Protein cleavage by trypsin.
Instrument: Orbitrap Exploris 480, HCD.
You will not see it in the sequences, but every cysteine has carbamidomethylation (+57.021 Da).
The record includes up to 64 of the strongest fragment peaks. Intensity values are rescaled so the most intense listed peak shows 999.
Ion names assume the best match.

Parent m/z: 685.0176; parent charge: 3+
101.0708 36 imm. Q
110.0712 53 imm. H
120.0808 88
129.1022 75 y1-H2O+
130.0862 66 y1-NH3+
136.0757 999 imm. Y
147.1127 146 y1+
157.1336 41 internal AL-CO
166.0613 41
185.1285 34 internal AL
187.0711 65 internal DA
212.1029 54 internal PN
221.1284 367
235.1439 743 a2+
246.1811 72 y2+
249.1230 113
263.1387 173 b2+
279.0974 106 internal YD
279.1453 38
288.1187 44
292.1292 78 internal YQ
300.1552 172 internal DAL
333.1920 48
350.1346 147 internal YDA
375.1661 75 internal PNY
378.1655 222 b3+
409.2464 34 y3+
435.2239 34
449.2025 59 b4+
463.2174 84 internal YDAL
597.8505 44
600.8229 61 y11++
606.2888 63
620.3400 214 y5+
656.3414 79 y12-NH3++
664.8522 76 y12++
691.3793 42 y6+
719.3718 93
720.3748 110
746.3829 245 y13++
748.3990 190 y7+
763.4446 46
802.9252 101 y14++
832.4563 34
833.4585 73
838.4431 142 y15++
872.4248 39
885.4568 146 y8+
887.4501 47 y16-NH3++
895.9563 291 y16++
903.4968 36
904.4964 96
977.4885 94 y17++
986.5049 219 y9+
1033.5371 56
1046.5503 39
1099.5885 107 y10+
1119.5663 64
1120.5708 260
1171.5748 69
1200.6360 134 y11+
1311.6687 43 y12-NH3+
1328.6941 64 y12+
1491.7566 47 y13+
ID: VYDALYQTITHGAPNYVK
Est. probability: 99%
Calculated mass: 2052.0316 Da; Backbone bonds with an ion: 16 of 17; Precursor neutral mass: 2052.031 Da; Order taken from the database: P14-N15
Further peaks fit a co-eluting peptide: TFSEAIISGEWK (2+), giving 249.1230 [b2+] | 333.1920 [y2+] | 606.2888 [y5+] | 719.3718 [y6+] | 832.4563 [y7+] | 903.4968 [y8+] | 1119.5663 [y10+]